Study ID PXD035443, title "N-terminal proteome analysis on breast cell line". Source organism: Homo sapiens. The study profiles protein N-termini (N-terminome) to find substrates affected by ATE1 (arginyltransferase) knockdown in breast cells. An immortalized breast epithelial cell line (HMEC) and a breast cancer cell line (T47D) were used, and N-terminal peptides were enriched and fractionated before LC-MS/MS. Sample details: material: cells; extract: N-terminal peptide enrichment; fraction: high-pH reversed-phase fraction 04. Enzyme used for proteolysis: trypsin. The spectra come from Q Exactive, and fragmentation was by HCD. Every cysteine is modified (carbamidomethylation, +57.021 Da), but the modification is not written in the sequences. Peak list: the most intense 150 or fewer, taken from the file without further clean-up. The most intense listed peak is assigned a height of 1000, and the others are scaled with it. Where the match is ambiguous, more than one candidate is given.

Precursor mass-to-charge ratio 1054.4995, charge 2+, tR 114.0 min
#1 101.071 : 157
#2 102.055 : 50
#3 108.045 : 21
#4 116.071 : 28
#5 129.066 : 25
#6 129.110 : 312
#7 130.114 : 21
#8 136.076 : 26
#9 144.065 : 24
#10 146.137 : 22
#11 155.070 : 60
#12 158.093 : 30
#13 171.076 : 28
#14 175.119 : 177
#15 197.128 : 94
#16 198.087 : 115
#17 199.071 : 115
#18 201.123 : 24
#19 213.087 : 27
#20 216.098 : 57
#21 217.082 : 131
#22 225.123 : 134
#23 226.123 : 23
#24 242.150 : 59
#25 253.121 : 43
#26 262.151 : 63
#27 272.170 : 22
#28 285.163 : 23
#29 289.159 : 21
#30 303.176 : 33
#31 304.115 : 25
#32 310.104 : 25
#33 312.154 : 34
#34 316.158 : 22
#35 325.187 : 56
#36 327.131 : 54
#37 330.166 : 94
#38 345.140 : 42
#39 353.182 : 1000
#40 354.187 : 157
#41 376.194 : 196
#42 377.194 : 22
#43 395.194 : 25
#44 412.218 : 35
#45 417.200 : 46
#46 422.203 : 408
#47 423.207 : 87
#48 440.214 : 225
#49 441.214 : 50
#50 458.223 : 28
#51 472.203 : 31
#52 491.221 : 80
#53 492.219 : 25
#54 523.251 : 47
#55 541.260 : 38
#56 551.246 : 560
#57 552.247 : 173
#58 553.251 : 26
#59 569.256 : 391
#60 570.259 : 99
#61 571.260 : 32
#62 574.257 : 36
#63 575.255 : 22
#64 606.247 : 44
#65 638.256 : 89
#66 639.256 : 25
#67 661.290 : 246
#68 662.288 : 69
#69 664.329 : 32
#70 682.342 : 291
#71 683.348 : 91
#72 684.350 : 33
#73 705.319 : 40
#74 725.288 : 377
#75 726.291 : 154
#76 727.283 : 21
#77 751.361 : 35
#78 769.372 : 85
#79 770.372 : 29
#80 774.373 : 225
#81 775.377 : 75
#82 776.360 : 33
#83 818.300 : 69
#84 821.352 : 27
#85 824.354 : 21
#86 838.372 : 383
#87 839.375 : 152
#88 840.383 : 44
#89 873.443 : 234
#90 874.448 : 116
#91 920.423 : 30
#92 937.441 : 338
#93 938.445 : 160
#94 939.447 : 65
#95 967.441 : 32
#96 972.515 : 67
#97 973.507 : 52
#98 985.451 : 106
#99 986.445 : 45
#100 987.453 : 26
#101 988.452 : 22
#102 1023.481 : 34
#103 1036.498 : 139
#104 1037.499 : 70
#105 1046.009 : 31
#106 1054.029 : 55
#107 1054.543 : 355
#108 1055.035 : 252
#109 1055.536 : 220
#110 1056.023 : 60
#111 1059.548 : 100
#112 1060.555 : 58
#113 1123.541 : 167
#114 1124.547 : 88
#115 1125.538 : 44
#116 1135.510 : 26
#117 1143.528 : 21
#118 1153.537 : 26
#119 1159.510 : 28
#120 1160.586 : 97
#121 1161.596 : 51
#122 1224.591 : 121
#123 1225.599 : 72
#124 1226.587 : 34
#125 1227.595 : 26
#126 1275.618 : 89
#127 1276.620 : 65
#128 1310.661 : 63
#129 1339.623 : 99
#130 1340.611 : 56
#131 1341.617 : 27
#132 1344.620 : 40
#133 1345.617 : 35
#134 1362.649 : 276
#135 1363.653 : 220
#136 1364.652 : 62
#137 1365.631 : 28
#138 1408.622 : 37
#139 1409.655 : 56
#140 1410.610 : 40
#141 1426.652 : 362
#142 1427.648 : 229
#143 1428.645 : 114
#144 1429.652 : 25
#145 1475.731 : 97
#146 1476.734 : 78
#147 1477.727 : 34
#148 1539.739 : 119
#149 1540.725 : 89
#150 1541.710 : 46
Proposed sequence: ELQSQ[Ammonia-loss]ISDTSVVLSM[Oxidation]DNSR
Assignment confidence: favoured
Precursor neutral mass: 2106.984 Da
Matched peaks:
ion	m/z
immonium Q	101.071
a1+	102.055
y1-NH3+	158.093
int(SQ[Ammonia-loss]-CO)	171.076
y1+	175.119
int(QS-H2O)	198.087
int(SQ[Ammonia-loss])	199.071
int(IS)	201.123
int(QS)	216.098
int(DT)	217.082
b2-H2O+	225.123
int(LQ)	242.150
y2+	262.151
int(SDT)	304.115
int(SQ[Ammonia-loss]I)	312.154
int(QSQ[Ammonia-loss])	327.131
b3-H2O+	353.182
b3-H2O+ 13C	354.187
y3+	376.194
y3+ 13C	377.194
int(ISDT)	417.200
b4-H2O+	440.214
b4-H2O+ 13C	441.214
b4+	458.223
y4+	491.221
a5+	541.260
b5-H2O+	551.246
b5-H2O+ 13C	552.247
b5-H2O+ 13C2	553.251
b5+	569.256
b5+ 13C	570.259
b5+ 13C2	571.260
y5-CH4SO+	574.257
y5-CH4SO+ 13C	575.255
y5+	638.256
y5+ 13C	639.256
y6-CH4SO+	661.290
y6-CH4SO+ 13C	662.288
b6-H2O+	664.329
b6+	682.342
b6+ 13C	683.348
b6+ 13C2	684.350
y13-NH3++	705.319
y6+	725.288
y6+ 13C	726.291
b7-H2O+	751.361
b7+	769.372
b7+ 13C	770.372
y7-CH4SO+	774.373
y7-CH4SO+ 13C	775.377
y7-NH3+	821.352
y7+	838.372
y7+ 13C	839.375
y7+ 13C2	840.383
y8-CH4SO+	873.443
y8-CH4SO+ 13C	874.448
y8-NH3+	920.423
y8+	937.441
y8+ 13C	938.445
y8+ 13C2	939.447
b9-H2O+	967.441
y9-CH4SO+	972.515
b9+	985.451
y10-CH4SO+	1059.548
y10-CH4SO+ 13C	1060.555
y10+	1123.541
y10+ 13C	1124.547
b11-H2O+	1153.537
y11-CH4SO+	1160.586
y11-CH4SO+ 13C	1161.596
y11+	1224.591
y11+ 13C	1225.599
y12-CH4SO+	1275.618
y12-CH4SO+ 13C	1276.620
y12+	1339.623
y13-CH4SO+	1362.649
y13-CH4SO+ 13C	1363.653
y13-CH4SO+ 13C2	1364.652
y13+	1426.652
y13+ 13C	1427.648
y13+ 13C2	1428.645
y13+ 13C3	1429.652
y14-CH4SO+	1475.731
y14-CH4SO+ 13C	1476.734
y14-CH4SO+ 13C2	1477.727
y14+	1539.739